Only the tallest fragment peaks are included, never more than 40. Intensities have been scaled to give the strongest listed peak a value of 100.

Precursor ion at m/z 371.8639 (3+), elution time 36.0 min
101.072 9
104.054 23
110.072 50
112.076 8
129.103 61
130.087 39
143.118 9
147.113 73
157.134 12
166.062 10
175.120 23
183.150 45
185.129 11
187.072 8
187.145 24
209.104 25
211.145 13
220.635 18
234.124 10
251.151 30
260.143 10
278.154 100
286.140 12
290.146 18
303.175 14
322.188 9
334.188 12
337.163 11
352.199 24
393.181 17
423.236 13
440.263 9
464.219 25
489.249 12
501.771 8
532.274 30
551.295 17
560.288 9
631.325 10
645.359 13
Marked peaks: [(101.072, "imm(Q)"), (104.054, "imm(M)"), (110.072, "imm(H)"), (129.103, "y_1-H2O"), (130.087, "y_1-NH3"), (147.113, "y_1"), (187.072, "AD internal"), (187.145, "a_2"), (209.104, "HA internal"), (251.151, "LH internal"), (260.143, "y_2-H2O"), (278.154, "y_2"), (286.140, "VAD internal"), (322.188, "LHA internal"), (334.188, "b_3-H2O"), (337.163, "HAQ internal"), (352.199, "b_3"), (393.181, "y_3"), (423.236, "b_4"), (464.219, "y_4"), (551.295, "b_5")]
First choice: TLHAQVADMK
Certainty: secure, 99%
Molecular formula: C47H80N14O15S; Theoretical neutral mass: 1112.5648 Da; Error: +4.5 ppm; Matched intensity: 68%; Species: Homo sapiens; Neutral mass: 1112.570 Da

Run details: The sample was sourced from Homo sapiens. Experimental condition: material: colorectal tissue, microdissected cells (FFPE); clinical group: adenoma. Which fragmentation method? HCD.